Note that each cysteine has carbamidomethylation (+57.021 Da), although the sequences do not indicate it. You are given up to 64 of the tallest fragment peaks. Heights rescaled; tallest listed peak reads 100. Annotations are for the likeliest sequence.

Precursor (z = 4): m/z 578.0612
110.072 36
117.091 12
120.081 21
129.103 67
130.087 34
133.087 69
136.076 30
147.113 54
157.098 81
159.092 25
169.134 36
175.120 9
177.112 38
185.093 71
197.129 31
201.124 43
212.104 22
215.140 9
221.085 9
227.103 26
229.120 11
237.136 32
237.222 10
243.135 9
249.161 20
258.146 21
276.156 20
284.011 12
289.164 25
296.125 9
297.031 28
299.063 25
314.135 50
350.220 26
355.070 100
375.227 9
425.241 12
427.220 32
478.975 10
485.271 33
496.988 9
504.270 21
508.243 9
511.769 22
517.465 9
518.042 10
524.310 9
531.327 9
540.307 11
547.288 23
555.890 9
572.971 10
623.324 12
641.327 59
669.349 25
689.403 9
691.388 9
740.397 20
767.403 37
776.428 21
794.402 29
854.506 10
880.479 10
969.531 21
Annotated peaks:
147.113 y1+
276.156 y2+
375.227 y3+
504.270 y4+
641.327 y5+
740.397 y6+
511.769 y9++
669.349 y12++
767.403 y14++
185.093 b2+
314.135 b3+
427.220 b4+
540.307 b5+
776.428 b7+
129.103 y1-H2O+
130.087 y1-NH3+
258.146 y2-H2O+
623.324 y5-H2O+
794.402 y7-NH3+
296.125 b3-H2O+
157.098 a2+
169.134 int PV-CO
197.129 int PV
201.124 int LD-CO
212.104 int PN
215.140 int EL-CO
227.103 int PE
229.120 int LD
237.136 int VH
243.135 int EL
350.220 int IVH
425.241 int PVLD
689.403 int PELIVH
110.072 H immonium
Best hit: SPELIVHPVLDSPNAVHEVEK, 99%
Modifications: none | Precursor error: +4.1 ppm | Explained intensity: 62% | Protein: ATP-dependent (S)-NAD(P)H-hydrate dehydratase (NAXD, Q8IW45) | Residues: 120-140 | Taxon: Homo sapiens | Order not shown by the fragments: S1-P2, V6-H7, P8-V9, L10-S12, P13-A15

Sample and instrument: Source species: Homo sapiens. Precursors were fragmented using HCD.